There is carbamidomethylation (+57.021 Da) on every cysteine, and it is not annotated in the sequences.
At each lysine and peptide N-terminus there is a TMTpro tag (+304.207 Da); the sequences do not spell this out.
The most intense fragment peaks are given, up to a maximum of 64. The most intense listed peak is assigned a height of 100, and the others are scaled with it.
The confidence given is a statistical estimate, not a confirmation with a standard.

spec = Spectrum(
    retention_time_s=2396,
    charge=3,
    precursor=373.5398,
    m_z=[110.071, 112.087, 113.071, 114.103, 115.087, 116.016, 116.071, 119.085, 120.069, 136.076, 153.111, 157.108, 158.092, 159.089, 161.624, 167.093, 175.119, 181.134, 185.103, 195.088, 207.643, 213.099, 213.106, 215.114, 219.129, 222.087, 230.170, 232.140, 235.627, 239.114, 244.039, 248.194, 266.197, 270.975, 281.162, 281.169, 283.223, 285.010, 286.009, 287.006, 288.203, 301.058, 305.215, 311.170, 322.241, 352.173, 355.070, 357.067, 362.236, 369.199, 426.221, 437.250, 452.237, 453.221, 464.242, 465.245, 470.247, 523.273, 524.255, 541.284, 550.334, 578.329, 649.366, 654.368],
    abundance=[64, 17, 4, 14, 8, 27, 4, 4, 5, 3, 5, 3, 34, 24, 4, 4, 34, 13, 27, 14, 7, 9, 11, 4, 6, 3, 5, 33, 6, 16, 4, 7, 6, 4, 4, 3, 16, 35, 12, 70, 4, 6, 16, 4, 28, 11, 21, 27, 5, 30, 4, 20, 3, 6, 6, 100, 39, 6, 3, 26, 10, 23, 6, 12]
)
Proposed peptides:
#1 CLATHGR: 99%
Mods: only the fixed ones
Molecular formula: C40[13C]7H80N14[15N]2O13S
Calculated mass: 1117.5987 Da
Precursor mass error: -1.0 ppm
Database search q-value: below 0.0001
From protein: Fatty acid synthase (FASN, P49327)
Position in protein: 1759-1765
Order not shown by the fragments: none
Peak labels: imm. H 110.071; imm. R-NH3 112.087; y1-H2O 157.108; y1-NH3 158.092; int HG-CO 167.093; y1 175.119; y3++ 185.103; int HG 195.088; y2-NH3 215.114; y2 232.140; y4++ 235.627; int TH 239.114; tag ion 305.215; y3-NH3 352.173; y3 369.199; a1 437.250; y4-H2O 452.237; y4-NH3 453.221; b1 465.245; y4 470.247; y5-H2O 523.273; y5-NH3 524.255; y5 541.284; a2 550.334; b2 578.329; b3 649.366; y6 654.368

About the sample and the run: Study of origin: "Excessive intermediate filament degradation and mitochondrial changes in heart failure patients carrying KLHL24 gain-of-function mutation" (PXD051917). Organism of origin: Homo sapiens. Protease used: trypsin. Fragment spectra were generated by HCD and measured on Orbitrap Exploris 480.